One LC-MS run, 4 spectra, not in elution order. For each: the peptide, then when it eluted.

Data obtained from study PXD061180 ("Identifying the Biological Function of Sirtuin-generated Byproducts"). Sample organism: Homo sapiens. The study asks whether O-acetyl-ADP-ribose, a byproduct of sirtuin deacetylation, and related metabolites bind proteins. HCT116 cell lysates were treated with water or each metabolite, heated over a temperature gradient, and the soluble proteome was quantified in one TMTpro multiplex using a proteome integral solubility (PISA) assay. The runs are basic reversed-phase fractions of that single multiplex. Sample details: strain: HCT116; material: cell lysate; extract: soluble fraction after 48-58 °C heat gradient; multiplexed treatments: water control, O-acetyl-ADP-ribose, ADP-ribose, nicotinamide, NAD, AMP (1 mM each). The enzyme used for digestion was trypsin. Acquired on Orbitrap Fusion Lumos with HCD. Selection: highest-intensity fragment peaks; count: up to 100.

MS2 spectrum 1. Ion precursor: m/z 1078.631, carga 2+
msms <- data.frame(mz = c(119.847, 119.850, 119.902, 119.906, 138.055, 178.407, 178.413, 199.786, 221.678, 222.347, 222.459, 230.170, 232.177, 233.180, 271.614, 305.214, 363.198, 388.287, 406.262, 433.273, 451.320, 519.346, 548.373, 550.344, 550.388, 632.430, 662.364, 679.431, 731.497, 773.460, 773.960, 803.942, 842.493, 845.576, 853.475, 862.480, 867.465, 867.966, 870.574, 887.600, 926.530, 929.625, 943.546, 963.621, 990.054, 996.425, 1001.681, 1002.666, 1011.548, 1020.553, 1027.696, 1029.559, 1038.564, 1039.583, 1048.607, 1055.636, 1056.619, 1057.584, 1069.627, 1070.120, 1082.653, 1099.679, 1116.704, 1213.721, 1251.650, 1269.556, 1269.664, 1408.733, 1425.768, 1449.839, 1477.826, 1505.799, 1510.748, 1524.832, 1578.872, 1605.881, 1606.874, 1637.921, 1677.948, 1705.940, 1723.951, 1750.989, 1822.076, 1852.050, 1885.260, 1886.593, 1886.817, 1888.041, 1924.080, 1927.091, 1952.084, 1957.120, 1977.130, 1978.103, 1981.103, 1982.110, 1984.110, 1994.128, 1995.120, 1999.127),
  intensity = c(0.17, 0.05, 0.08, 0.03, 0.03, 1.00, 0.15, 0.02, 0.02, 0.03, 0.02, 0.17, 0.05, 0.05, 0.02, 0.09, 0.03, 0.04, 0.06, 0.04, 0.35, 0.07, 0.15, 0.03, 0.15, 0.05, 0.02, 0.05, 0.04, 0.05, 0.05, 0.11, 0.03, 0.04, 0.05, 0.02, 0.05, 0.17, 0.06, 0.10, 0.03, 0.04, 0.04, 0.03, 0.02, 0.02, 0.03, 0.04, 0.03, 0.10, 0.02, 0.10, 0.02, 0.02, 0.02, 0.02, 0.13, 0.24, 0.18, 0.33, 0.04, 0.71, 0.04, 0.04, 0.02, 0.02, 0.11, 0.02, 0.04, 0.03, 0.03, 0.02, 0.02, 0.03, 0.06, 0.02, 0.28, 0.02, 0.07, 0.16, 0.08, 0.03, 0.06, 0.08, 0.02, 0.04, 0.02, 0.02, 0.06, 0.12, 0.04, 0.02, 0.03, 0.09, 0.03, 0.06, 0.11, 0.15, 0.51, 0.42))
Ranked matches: {"(+304.21)-TLIVRPDNTYEVK(+304.21)": "confident"}
Peak annotations: 451.320 = y1, 550.388 = y2, 679.431 = y3, 842.493 = y4, 943.546 = y5, 1057.584 = y6, 1269.664 = y8, 1425.768 = y9, 1524.832 = y10, 1637.921 = y11, 1750.989 = y12, 406.262 = b1, 519.346 = b2, 632.430 = b3, 731.497 = b4, 887.600 = b5, 1099.679 = b7, 550.344 = b7++, 1213.721 = b8, 1477.826 = b10, 1606.874 = b11, 803.942 = b11++, 1705.940 = b12, 853.475 = b12++, 1039.583 = y6-H2O, 1251.650 = y8-H2O, 1408.733 = y9-NH3, 870.574 = b5-NH3, 1082.653 = b7-NH3, 1449.839 = a10, 1578.872 = a11, 1677.948 = a12, 1069.627 = precursor-H2O++, 1070.120 = precursor-NH3++, 305.214 = cleaved tag
tR = 34.4 min

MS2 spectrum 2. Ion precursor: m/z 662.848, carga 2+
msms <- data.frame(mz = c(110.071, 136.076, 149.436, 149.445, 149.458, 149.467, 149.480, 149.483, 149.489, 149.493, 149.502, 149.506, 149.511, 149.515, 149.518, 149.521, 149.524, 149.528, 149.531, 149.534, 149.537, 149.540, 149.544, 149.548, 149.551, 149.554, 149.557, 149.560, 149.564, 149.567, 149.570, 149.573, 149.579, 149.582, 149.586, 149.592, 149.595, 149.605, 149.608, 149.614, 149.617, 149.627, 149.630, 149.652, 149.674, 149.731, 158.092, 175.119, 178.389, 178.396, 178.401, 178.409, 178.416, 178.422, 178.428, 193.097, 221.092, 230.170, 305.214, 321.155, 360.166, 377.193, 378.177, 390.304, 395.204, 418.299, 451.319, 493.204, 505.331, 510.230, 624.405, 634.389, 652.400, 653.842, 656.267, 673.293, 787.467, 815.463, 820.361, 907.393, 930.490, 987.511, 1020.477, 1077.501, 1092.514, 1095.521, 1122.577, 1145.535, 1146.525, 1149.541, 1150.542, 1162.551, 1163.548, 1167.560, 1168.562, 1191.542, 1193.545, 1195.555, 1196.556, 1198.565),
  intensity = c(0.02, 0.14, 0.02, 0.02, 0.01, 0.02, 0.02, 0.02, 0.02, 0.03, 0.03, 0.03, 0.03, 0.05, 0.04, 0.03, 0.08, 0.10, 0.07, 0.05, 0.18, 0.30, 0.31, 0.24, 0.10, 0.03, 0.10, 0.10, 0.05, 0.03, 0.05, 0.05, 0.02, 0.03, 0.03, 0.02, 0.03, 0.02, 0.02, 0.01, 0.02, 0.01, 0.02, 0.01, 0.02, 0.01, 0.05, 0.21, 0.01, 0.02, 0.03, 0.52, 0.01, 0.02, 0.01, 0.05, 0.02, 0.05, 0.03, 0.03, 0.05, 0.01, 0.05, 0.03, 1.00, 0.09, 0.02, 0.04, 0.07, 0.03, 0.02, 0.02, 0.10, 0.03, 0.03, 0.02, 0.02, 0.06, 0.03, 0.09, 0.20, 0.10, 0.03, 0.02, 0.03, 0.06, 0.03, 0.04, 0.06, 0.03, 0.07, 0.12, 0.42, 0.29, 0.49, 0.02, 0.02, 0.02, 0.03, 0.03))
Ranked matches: {"(+304.21)-LSFYDGYR": "confident"}
Peak annotations: 175.119 = y1, 395.204 = y3, 510.230 = y4, 673.293 = y5, 820.361 = y6, 907.393 = y7, 418.299 = b1, 505.331 = b2, 652.400 = b3, 815.463 = b4, 930.490 = b5, 987.511 = b6, 158.092 = y1-NH3, 321.155 = y2-NH3, 377.193 = y3-H2O, 378.177 = y3-NH3, 493.204 = y4-NH3, 656.267 = y5-NH3, 634.389 = b3-H2O, 390.304 = a1, 624.405 = a3, 787.467 = a4, 653.842 = precursor-H2O++, 136.076 = immonium Y, 305.214 = cleaved tag
tR = 33.7 min

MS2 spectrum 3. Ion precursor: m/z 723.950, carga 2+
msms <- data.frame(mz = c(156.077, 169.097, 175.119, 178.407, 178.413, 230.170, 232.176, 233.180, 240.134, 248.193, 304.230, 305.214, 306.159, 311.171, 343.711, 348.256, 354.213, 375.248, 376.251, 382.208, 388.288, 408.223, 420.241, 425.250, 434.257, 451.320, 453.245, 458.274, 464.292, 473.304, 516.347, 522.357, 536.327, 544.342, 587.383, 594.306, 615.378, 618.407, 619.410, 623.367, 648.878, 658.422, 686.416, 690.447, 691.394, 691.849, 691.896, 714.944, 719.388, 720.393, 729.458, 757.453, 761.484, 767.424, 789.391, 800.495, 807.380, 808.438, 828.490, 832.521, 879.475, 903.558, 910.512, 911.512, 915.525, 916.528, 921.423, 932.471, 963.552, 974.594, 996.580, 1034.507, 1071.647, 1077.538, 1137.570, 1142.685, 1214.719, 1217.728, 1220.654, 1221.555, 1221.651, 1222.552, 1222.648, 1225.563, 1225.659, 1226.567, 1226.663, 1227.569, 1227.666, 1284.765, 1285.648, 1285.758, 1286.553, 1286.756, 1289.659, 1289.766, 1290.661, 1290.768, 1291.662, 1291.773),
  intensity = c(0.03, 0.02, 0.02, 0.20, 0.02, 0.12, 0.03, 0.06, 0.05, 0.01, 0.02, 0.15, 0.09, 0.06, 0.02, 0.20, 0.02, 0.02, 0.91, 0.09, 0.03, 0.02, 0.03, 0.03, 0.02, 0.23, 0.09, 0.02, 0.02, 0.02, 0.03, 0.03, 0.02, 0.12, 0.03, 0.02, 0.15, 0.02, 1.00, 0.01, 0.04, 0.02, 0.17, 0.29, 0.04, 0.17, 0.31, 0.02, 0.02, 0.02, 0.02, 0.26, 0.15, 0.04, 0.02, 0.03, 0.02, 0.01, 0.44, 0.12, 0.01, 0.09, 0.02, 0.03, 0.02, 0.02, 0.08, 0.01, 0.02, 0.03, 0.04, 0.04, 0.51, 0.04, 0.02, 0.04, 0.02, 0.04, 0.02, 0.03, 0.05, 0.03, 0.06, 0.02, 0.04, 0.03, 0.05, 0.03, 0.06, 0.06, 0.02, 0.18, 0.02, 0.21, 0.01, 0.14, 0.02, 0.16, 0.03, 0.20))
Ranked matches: {"(+304.21)-APAAAAAPAK(+304.21)": "confident"}
Peak annotations: 451.320 = y1, 522.357 = y2, 619.410 = y3, 690.447 = y4, 761.484 = y5, 832.521 = y6, 903.558 = y7, 974.594 = y8, 1071.647 = y9, 536.327 = y9++, 376.251 = b1, 473.304 = b2, 544.342 = b3, 615.378 = b4, 686.416 = b5, 757.453 = b6, 828.490 = b7, 996.580 = b9, 348.256 = a1, 516.347 = a3, 587.383 = a4, 658.422 = a5, 729.458 = a6, 800.495 = a7, 714.944 = precursor-H2O++, 169.097 = int(PA), 240.134 = int(PAA), 311.171 = int(PAAA), 382.208 = int(PAAAA), 453.245 = int(PAAAAA), 305.214 = cleaved tag
tR = 13.4 min

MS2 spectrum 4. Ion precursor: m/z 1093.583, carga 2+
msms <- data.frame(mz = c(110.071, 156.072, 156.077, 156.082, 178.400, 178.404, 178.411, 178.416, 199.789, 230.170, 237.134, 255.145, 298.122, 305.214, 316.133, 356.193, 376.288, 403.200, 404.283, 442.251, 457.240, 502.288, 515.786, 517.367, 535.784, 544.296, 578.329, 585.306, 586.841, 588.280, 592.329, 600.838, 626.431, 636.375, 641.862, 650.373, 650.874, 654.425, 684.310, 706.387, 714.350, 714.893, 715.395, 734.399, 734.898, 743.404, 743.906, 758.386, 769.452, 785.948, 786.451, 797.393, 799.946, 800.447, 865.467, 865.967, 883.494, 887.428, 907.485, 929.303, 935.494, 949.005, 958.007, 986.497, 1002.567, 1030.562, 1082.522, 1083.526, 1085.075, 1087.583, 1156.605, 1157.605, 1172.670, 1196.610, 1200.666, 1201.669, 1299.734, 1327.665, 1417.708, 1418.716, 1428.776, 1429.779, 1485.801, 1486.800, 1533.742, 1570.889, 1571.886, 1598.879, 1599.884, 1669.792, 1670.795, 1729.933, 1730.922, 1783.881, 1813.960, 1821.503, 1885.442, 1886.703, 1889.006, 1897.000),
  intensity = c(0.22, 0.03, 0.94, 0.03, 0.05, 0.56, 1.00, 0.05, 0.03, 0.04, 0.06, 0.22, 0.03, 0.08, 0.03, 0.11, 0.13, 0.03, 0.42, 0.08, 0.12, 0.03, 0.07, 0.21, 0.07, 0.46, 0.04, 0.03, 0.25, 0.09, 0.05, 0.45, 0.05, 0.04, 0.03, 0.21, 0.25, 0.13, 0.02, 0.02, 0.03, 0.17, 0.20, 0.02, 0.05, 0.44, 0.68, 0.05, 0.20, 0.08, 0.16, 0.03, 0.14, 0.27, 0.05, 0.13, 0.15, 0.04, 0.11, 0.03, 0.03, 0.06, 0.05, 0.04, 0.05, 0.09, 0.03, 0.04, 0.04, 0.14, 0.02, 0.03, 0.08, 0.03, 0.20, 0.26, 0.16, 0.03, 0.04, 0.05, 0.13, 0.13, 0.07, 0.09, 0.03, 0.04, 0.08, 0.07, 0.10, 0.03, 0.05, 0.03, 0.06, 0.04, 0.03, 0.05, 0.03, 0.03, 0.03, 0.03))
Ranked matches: {"(+304.21)-VIHDNFGIVEGLMTTVH": "confident"}
Peak annotations: 156.077 = y1, 255.145 = y2, 356.193 = y3, 457.240 = y4, 588.280 = y5, 758.386 = y7, 887.428 = y8, 986.497 = y9, 1156.605 = y11, 1417.708 = y13, 1669.792 = y15, 404.283 = b1, 517.367 = b2, 654.425 = b3, 769.452 = b4, 883.494 = b5, 1030.562 = b6, 1087.583 = b7, 1200.666 = b8, 600.838 = b8++, 1299.734 = b9, 650.373 = b9++, 1428.776 = b10, 714.893 = b10++, 1485.801 = b11, 743.404 = b11++, 1598.879 = b12, 799.946 = b12++, 1729.933 = b13, 865.467 = b13++, 237.134 = y2-H2O, 592.329 = b8-NH3++, 641.862 = b9-NH3++, 706.387 = b10-NH3++, 734.399 = b11-H2O++, 1813.960 = b14-NH3, 907.485 = b14-NH3++, 958.007 = b15-NH3++, 376.288 = a1, 626.431 = a3, 1002.567 = a6, 1172.670 = a8, 1570.889 = a12, 1085.075 = precursor-NH3++, 403.200 = int(GLMT), 110.071 = immonium H, 305.214 = cleaved tag, 650.874 = b9++ M+1, 715.395 = b10++ M+1, 743.906 = b11++ M+1, 800.447 = b12++ M+1, 1157.605 = y11 M+1, 1201.669 = b8 M+1, 1418.716 = y13 M+1, 1429.779 = b10 M+1, 1486.800 = b11 M+1, 1571.886 = a12 M+1, 1599.884 = b12 M+1, 1670.795 = y15 M+1
tR = 84.0 min